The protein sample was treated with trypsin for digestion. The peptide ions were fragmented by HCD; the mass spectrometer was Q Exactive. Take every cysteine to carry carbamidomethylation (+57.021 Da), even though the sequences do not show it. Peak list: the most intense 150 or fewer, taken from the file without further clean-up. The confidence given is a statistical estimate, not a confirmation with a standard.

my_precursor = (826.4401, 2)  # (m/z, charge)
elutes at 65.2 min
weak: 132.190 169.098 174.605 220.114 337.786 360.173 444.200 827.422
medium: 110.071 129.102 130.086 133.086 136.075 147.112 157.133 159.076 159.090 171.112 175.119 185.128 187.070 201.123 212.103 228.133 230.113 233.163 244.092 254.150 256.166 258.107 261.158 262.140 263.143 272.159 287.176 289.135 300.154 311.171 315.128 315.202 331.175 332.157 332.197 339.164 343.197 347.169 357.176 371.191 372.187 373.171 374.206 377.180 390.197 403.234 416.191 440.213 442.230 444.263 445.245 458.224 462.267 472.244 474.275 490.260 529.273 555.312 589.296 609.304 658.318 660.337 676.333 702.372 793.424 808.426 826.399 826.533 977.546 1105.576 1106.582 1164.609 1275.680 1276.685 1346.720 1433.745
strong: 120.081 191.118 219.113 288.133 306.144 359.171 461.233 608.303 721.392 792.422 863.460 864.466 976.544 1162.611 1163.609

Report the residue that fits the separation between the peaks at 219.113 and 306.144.
Gap of 87.031 observed, consistent with residue mass 87.032 for serine (S).

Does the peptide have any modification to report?
No, nothing to report.

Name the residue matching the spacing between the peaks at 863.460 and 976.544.
The residue mass of leucine or isoleucine (L/I) is 113.084, which matches the gap of 113.084.

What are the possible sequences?
FASALGEIAALFAQDK
Confidence: confident

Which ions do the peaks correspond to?
mz,ion
120.081,imm. F
129.102,y1-H2O
130.086,y1-NH3
147.112,y1
157.133,internal AL-CO
159.076,internal AS
171.112,internal LG
185.128,internal AL
187.070,internal GE
191.118,a2
212.103,internal ASA-H2O
219.113,b2
220.114,b2 isotope
230.113,internal ASA
233.163,internal LF-CO
244.092,internal QD
254.150,internal SAL-H2O
256.166,internal IAA
261.158,internal LF
262.140,y2
272.159,internal SAL
288.133,b3-H2O
289.135,b3-H2O isotope
300.154,internal LGE
306.144,b3
315.128,internal AQD
332.197,internal ALF
343.197,internal ASAL
347.169,internal FAQ
359.171,b4-H2O
360.173,b4-H2O isotope
371.191,internal ALGE
372.187,y3-H2O
373.171,y3-NH3
377.180,b4
390.197,y3
403.234,internal AALF
444.200,y4-NH3
461.233,y4
462.267,a5
490.260,b5
529.273,b6-H2O
608.303,y5
609.304,y5 isotope
658.318,b7-H2O
676.333,b7
721.392,y6
792.422,y7
793.424,y7 isotope
863.460,y8
864.466,y8 isotope
976.544,y9
977.546,y9 isotope
1105.576,y10
1106.582,y10 isotope
1162.611,y11
1163.609,y11 isotope
1164.609,y11 2nd isotope
1275.680,y12
1276.685,y12 isotope
1346.720,y13
1433.745,y14

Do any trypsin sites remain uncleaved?
It has none.

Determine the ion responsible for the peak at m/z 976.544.
At m/z 976.544 the ion is y9, which denotes the last 9 residues (IAALFAQDK), charge 1+.

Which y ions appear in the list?
y1, y2, y3, y4, y5, y6, y7, y8, y9, y10, y11, y12, y13 and y14.